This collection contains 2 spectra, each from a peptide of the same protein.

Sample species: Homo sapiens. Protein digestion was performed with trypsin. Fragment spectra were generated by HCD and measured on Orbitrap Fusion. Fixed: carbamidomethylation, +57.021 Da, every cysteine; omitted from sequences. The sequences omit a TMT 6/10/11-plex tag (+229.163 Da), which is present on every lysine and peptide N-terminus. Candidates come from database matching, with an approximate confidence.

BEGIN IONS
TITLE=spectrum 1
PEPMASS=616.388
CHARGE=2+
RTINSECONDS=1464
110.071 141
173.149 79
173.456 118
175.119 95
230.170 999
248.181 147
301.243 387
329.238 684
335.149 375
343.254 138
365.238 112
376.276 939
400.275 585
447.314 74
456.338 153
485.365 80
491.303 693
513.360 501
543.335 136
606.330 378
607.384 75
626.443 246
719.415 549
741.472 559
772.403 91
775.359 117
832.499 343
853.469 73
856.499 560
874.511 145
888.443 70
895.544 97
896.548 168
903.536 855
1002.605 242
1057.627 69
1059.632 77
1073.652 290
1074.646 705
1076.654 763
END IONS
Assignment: VAILDDK (99%)
Annotation: 230.17 tag ion, 376.28 y1, 903.54 y6, 491.30 y2, 329.24 b1, 400.28 b2, 856.50 b6, 741.47 b5, 719.42 y4, 513.36 b3, 301.24 a1, 606.33 y3, 832.50 y5, 626.44 b4, 485.37 a3, 607.38 prec-H2O^2+

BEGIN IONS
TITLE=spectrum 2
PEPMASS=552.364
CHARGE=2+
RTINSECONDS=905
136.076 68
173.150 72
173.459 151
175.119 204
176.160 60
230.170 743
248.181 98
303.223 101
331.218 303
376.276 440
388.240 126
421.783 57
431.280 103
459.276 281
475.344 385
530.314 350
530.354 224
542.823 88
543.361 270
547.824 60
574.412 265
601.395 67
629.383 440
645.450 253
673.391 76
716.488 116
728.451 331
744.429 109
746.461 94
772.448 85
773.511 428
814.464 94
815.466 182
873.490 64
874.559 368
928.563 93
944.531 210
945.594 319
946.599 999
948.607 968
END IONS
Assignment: TGAAVVK (99%)
Annotation: 230.17 tag ion, 376.28 y1, 629.38 b5, 773.51 y6, 475.34 y2, 530.31 b4, 728.45 b6, 331.22 b1, 459.28 b3, 543.36 prec-H2O^2+, 574.41 y3, 645.45 y4, 388.24 b2, 716.49 y5, 431.28 a3, 303.22 a1

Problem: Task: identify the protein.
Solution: Nuclear pore membrane glycoprotein 210-like (NUP210L, Q5VU65).